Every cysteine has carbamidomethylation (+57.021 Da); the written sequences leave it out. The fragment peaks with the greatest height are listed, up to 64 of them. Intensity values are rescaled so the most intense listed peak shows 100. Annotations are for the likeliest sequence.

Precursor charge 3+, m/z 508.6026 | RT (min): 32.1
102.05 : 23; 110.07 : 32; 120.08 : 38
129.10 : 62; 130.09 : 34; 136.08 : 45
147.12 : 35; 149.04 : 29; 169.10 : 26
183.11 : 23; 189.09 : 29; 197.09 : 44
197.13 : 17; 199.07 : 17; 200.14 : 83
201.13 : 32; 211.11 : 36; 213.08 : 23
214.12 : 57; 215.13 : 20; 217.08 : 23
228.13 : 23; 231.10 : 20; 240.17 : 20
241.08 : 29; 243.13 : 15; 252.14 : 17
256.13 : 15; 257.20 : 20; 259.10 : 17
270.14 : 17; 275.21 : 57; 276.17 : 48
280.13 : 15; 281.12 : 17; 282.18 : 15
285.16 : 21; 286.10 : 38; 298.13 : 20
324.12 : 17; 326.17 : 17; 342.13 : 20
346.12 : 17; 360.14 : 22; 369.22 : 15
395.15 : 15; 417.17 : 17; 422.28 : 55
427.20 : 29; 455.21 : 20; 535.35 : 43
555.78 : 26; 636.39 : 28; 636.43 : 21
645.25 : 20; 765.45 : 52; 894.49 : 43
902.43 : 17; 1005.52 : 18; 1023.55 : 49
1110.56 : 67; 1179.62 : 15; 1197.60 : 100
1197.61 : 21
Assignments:
  1197.60 y10
  1110.56 y9
  129.10 y1-H2O
  214.12 b2
  275.21 y2
  422.28 y3
  765.45 y6
  1023.55 y8
  197.09 b2-NH3
  894.49 y7
  535.35 y4
  120.08 Imm-F
  147.12 y1
  130.09 y1-NH3
  555.78 y9++
  102.05 Imm-E
  257.20 y2-H2O
  1005.52 y8-H2O
  346.12 internal SEE
Rank 1: VNLSSEEETLFKK - 99%
PTMs: none; Formula: C67H110N16O24; Calculated mass: 1522.7879 Da; Share of listed intensity explained: 44%; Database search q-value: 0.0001; Protein: L-lactate dehydrogenase (LDHC, G1TIS1); Location: 306-318; Organism: Oryctolagus cuniculus; Stretches of unproven order: V1-N2, E8-T9

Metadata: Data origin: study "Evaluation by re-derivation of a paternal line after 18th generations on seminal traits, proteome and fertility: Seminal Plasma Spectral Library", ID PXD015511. organism=Oryctolagus cuniculus. The study asks whether 18 generations of selection for daily weight gain in a paternal rabbit line changed semen traits, the seminal plasma and sperm proteome, and fertility, by comparing two groups re-derived from vitrified embryos. These runs form a spectral library: a pool of seminal plasma from both groups, split into gel slices and run in data-dependent mode to support later SWATH quantification. Experimental condition: strain: paternal line R; material: seminal plasma; extract: 1D SDS-PAGE gel slices, in-gel trypsin digest. Protease: trypsin. Which instrument? TripleTOF 5600.